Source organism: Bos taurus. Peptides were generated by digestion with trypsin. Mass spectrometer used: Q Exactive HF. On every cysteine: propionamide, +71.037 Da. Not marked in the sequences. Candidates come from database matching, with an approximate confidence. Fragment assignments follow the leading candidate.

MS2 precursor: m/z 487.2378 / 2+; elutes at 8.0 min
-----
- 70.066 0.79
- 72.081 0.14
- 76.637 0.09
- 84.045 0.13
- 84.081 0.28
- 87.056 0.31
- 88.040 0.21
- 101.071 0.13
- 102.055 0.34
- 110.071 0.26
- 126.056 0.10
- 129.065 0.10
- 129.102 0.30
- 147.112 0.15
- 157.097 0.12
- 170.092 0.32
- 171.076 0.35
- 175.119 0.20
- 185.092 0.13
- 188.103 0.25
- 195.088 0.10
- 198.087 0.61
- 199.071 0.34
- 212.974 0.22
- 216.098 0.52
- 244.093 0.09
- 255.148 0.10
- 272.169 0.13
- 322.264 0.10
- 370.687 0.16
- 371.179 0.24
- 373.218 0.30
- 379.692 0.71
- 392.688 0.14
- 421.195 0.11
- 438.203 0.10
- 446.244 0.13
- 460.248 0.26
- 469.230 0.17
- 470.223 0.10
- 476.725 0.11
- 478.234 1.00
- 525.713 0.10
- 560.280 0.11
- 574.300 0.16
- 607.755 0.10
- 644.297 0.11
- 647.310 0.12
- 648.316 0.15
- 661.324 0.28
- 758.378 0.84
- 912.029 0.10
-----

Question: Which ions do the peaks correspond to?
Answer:
  175.119 y1 +R
  373.218 y3 +PT
  460.248 y4 +S
  574.300 y5 +N
  661.324 y6 +S
  758.378 y7 +P
  379.692 y7++
  216.098 b2 +QS
  644.297 y6-NH3
  370.687 y7-H2O++
  371.179 y7-NH3++
  198.087 b2-H2O
  199.071 b2-NH3
  101.071 a1
  188.103 a2
  478.234 precursor-H2O++
  157.097 SP-CO internal
  185.092 SP internal
  70.066 imm P
  84.045 imm Q-NH3
  87.056 imm N

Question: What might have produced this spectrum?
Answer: {"QSPSNSPTR": "firm, 98%"}

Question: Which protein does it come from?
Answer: choline-phosphate cytidylyltransferase (PCYT1A, Q2KIR5), residues 318 to 326.

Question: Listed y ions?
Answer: y1, y3, y4, y5, y6 and y7.